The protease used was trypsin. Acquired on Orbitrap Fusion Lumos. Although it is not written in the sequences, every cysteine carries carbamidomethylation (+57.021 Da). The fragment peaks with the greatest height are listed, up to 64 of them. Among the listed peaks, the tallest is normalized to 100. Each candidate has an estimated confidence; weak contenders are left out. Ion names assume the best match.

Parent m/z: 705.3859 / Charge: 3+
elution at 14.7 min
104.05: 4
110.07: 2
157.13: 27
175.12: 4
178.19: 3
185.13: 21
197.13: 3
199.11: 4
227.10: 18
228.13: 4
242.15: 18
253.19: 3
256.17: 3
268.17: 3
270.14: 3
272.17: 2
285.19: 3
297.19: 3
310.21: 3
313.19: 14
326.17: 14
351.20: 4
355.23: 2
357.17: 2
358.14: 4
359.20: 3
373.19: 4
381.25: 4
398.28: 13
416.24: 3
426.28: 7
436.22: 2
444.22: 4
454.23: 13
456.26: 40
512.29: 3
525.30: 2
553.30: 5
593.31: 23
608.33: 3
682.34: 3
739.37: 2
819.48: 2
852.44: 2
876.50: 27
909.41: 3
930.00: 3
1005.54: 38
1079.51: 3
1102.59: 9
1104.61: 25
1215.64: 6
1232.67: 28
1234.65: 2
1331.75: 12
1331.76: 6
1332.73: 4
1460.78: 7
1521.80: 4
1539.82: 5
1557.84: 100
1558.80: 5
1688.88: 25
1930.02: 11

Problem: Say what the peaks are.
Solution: {"175.12": "y1", "272.17": "y2", "359.20": "y3", "456.26": "y4", "593.31": "y5", "819.48": "y7", "876.50": "y8", "1005.54": "y9", "1104.61": "y10", "1232.67": "y11", "1331.75": "y12", "1460.78": "y13", "1557.84": "y14", "1688.88": "y15", "930.00": "y17^2", "1930.02": "y18", "185.13": "b2", "256.17": "b3", "313.19": "b4", "1215.64": "y11-NH3", "608.33": "y11-NH3^2", "1539.82": "y14-H2O", "157.13": "a2", "285.19": "a4", "199.11": "internal PE-CO", "227.10": "internal PE", "228.13": "internal VQ", "242.15": "internal LAG", "326.17": "internal PEV", "355.23": "internal LAGL", "358.14": "internal MPE", "373.19": "internal AGLM", "454.23": "internal PEVQ", "553.30": "internal PEVQV", "682.34": "internal PEVQVE", "104.05": "immonium M", "110.07": "immonium H"}

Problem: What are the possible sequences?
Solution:
  ALAGLMPEVQVEGLLHPSPR: very strong, 99%

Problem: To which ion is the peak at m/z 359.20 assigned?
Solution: That's y3 at m/z 359.20, in other words the last 3 residues (SPR), charge 1+.